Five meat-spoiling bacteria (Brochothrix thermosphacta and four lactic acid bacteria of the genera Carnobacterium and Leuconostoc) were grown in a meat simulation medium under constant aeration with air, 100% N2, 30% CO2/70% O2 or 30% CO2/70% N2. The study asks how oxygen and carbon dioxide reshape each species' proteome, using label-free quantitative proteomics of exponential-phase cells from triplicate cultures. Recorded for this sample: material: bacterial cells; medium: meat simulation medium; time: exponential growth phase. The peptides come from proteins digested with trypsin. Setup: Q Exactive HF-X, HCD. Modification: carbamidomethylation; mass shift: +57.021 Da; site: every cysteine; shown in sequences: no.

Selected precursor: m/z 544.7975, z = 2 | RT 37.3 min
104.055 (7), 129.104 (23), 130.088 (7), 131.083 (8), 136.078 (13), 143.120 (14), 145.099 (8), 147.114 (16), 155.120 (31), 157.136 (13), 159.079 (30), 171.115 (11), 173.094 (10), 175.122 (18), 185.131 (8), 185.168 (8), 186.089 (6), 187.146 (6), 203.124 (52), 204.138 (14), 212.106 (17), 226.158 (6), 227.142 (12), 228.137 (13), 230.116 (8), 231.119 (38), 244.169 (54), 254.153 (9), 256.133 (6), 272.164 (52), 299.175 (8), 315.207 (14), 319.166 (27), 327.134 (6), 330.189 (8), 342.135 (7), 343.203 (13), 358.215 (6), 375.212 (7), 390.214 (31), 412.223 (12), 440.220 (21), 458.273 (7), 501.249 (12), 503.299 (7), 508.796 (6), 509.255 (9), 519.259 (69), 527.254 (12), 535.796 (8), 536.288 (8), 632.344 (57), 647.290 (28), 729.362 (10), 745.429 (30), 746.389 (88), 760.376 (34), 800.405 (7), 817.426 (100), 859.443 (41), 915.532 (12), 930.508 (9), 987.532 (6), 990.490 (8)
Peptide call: TGLANLETNR - 99%
Mods: none
Formula: C44H77N15O17
Monoisotopic mass: 1087.5622 Da
Intensity explained: 56%
Precursor neutral mass: 1087.580 Da
Residues whose order the peaks leave open: T8-N9
Explained peaks: {"a2": 131.083, "int GL-CO": 143.120, "int LA-CO": 157.136, "b2": 159.079, "int GL": 171.115, "y1": 175.122, "int LA": 185.131, "int AN": 186.089, "int NL": 228.137, "a3": 244.169, "b3-H2O": 254.153, "b3": 272.164, "int LAN": 299.175, "a4": 315.207, "b4": 343.203, "y3": 390.214, "b5-NH3": 440.220, "y4-H2O": 501.249, "y4": 519.259, "prec-H2O^2": 535.796, "prec-NH3^2": 536.288, "y5": 632.344, "y6-NH3": 729.362, "y6": 746.389, "y7-NH3": 800.405, "y7": 817.426, "y8": 930.508, "y9": 987.532}
Likely interfering peptide: VMVICENPK (2+, m/z 545.28): y1 147.114, b2 231.119, b3 330.189, y3 358.215, y5 647.290, y6 760.376, y7 859.443, y8 990.490